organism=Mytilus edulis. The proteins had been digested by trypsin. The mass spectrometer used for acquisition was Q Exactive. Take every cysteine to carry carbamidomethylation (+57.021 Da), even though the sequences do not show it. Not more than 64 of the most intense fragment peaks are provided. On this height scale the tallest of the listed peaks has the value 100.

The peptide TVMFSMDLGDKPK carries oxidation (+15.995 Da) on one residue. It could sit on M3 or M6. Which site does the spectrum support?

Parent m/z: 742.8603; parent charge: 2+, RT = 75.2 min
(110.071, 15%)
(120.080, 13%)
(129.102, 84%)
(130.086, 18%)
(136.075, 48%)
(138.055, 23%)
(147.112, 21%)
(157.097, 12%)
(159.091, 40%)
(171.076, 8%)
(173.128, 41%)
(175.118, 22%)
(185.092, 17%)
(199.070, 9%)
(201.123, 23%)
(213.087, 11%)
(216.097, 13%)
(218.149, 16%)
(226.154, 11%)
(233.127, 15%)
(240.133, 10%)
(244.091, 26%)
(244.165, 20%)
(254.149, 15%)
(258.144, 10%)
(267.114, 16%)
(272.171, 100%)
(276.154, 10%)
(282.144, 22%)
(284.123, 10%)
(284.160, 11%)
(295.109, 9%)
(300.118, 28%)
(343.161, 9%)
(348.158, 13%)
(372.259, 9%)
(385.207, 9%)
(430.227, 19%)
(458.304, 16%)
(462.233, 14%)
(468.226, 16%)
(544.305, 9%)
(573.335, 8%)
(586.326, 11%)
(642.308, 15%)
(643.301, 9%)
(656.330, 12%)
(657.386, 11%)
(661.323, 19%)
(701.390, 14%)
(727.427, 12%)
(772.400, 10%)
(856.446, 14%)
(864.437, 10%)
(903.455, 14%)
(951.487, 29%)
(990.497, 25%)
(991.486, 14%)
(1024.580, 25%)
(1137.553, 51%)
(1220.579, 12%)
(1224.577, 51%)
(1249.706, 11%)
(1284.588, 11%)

The site is M3, that is, TVM[Oxidation]FSMDLGDKPK. It is M3, and not M6, that fits y(8) at 903.455, y(9) at 990.497 and y(10) at 1137.553.

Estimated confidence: 99%
Matched peaks:
| m/z | ion |
|---|---|
| 147.112 | y(1) +K |
| 244.165 | y(2) +P |
| 372.259 | y(3) +K |
| 544.305 | y(5) +GD |
| 657.386 | y(6) +L |
| 903.455 | y(8) +MD |
| 990.497 | y(9) +S |
| 1137.553 | y(10) +F |
| 1284.588 | y(11) +M[Oxidation] |
| 201.123 | b(2) +TV |
| 348.158 | b(3) +M[Oxidation] |
| 129.102 | y(1)-H2O |
| 130.086 | y(1)-NH3 |
| 226.154 | y(2)-H2O |
| 284.160 | b(3)-CH4SO |
| 173.128 | a(2) |
| 120.080 | imm. F |